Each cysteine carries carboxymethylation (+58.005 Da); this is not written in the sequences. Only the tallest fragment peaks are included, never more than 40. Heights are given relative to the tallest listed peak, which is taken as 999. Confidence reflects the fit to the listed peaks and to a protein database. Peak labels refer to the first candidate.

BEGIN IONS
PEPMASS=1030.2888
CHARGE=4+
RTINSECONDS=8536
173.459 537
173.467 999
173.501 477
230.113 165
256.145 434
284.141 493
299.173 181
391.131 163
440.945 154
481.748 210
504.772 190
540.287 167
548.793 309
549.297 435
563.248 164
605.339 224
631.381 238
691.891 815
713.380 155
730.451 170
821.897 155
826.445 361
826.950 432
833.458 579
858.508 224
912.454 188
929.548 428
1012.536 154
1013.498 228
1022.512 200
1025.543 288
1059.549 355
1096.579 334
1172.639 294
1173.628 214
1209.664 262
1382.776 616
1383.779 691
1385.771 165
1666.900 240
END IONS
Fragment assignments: y6 631.38 | y7 730.45 | y8 858.51 | y9 929.55 | y11 1172.64 | y13 1382.78 | y13++ 691.89 | y15++ 833.46 | b10 912.45 | b11 1025.54 | b12 1096.58 | b12++ 548.79 | b13 1209.66 | b13++ 605.34 | b17++ 826.45 | b12-NH3++ 540.29 | internal TQ 230.11 | internal PW-CO 256.15 | internal PW 284.14 | internal LGQ 299.17 | internal TQC 391.13 | b17++ iso1 826.95 | y13 iso1 1383.78
Leading candidate: KGAGNPQASTLALQSNITQCLLGQPWPLNEAQVQASVVK
Estimated confidence: very likely, 90%
Other candidates: none
Mods: only the fixed ones | Error: -0.1 ppm | Cleavages seen: 12 of 38 | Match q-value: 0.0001 | From protein: Treacle protein (TCOF1, Q13428) | Protein positions: 1279-1317 | Order taken from the database: K1-T10, Q14-I17, T18-Q24, P25-W26, P27-L28, N29-E30, Q34-K39

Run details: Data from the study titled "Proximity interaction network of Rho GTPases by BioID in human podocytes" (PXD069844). Taxonomy: Homo sapiens. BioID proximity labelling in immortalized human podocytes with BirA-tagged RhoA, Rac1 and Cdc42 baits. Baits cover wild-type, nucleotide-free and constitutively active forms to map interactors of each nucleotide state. Recorded for this sample: material: immortalized podocytes, streptavidin pulldown; treatment: BioID bait Cdc42; genotype: wild type. The protein sample was treated with trypsin for digestion. Analysis was carried out on Orbitrap Fusion.